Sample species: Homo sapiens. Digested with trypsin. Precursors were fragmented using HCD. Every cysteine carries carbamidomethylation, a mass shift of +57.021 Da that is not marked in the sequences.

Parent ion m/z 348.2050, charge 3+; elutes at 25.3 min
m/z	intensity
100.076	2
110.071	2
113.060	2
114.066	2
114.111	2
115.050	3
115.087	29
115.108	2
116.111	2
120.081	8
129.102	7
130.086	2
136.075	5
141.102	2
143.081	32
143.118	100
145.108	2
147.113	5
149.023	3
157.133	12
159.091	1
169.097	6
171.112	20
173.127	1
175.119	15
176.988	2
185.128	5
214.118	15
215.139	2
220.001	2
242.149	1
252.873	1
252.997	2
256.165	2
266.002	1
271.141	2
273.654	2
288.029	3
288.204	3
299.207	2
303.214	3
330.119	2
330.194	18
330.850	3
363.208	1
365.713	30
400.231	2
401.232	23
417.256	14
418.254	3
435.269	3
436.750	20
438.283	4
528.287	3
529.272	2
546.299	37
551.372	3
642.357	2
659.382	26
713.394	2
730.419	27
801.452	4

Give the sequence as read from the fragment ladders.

A precursor at m/z 348.2050 with charge 3+ means a neutral mass of 1041.593 Da.

The y ladder begins at 19.018 (water plus a proton) and is read from the C-terminus:
y1 175.119: +156.101 = R
y2 303.214: +128.095 = K
y3 417.256: +114.042 = N
y4 546.299: +129.043 = E
y5 659.382: +113.083 = L/I
y6 730.419: +71.037 = A
y7 801.452: +71.033 = A
Gap from the last y ion to MH+: 241.15 = a gap that fits L/I + Q (order open)

b ladder, read from the N-terminal end, beginning with a proton (1.007):
b2 171.112: +170.105 = a gap that fits A + V, or G + L/I (order open)
b3 242.149: +71.037 = A

Result: [170.105]AAALENKR, incomplete where a mass is shown. L stands for leucine or isoleucine, which have the same mass.

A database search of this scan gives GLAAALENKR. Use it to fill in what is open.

The gap of 170.105 is GL, calculated 170.106.
Whole peptide: calculated 1041.593 Da, measured 1041.593.

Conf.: confident
Peak identities: 115.087 [int. AA-CO], 143.081 [int. AA], 143.118 [a2], 157.133 [int. LA-CO], 171.112 [b2], 175.119 [y1], 185.128 [int. LA], 214.118 [int. AAA], 242.149 [b3], 256.165 [int. LAA], 273.654 [y4²⁺], 303.214 [y2], 330.194 [y5²⁺], 365.713 [y6²⁺], 400.231 [y3-NH3], 401.232 [y7²⁺], 417.256 [y3], 436.750 [y8²⁺], 528.287 [y4-H2O], 529.272 [y4-NH3], 546.299 [y4], 642.357 [y5-NH3], 659.382 [y5], 713.394 [y6-NH3], 730.419 [y6], 801.452 [y7]